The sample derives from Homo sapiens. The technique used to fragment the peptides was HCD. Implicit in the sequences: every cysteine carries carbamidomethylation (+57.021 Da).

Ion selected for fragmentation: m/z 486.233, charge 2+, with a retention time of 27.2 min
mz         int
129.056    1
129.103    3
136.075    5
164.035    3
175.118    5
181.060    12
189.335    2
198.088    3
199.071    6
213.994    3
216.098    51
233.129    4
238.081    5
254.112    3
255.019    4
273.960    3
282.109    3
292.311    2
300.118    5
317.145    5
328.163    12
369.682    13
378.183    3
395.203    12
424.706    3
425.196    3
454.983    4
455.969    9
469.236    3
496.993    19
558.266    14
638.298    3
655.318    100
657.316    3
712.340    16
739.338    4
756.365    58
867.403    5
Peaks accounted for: 655.318: y(5) | 756.365: y(6) | 216.098: b(2) | 558.266: y(4) | 369.682: y(6)-H2O++ | 328.163: y(5)++ | 395.203: y(3) | 199.071: b(2)-NH3 | 317.145: b(3) | 300.118: b(3)-NH3 | 136.075: immonium Y | 175.118: y(1) | 867.403: y(7)-NH3 | 739.338: y(6)-NH3 | 638.298: y(5)-NH3 | 198.088: b(2)-H2O
Peptide candidates:
  SQTPYGYR, probability 99%
Chemical formula: C43H62N12O14
Residues whose order the peaks leave open: S1-Q2, G6-Y7